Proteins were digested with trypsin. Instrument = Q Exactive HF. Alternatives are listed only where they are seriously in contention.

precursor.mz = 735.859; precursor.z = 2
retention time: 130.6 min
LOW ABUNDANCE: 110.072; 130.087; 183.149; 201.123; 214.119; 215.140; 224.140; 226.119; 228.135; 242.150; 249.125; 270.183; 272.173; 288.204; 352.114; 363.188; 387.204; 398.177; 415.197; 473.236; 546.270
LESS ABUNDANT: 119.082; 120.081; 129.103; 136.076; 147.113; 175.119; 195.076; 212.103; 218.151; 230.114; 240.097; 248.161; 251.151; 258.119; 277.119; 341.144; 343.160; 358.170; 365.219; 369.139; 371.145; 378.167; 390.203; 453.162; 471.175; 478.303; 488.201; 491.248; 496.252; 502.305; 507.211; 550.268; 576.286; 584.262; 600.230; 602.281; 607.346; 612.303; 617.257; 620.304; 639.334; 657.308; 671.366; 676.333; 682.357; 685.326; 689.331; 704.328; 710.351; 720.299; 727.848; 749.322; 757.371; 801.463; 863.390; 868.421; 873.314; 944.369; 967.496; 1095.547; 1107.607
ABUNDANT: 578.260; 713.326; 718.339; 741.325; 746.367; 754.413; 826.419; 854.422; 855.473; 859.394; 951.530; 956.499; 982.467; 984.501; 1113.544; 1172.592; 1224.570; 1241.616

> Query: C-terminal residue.
K = lysine.

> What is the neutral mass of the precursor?
M = (m/z − 1.00728) × 2 = 1469.703 Da.

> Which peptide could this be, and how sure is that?
TQQEETFELFAK - almost certain, 99%

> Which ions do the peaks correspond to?
147.113  y1
218.151  y2
365.219  y3
478.303  y4
607.346  y5
754.413  y6
855.473  y7
984.501  y8
1113.544  y9
1241.616  y10
685.326  y11^2
230.114  b2
358.170  b3
129.103  y1-H2O
130.087  y1-NH3
201.123  y2-NH3
967.496  y8-NH3
1095.547  y9-H2O
1224.570  y10-NH3
612.303  y10-H2O^2
676.333  y11-H2O^2
212.103  b2-H2O
341.144  b3-NH3
378.167  ETF internal
390.203  FEL internal
488.201  QEET internal
491.248  TFEL internal
507.211  EETF internal
120.081  F immonium

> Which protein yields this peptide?
Putative transmembrane protein (BN1205_014290, A0A125YJ25, Toxoplasma gondii), residues 1432 to 1443.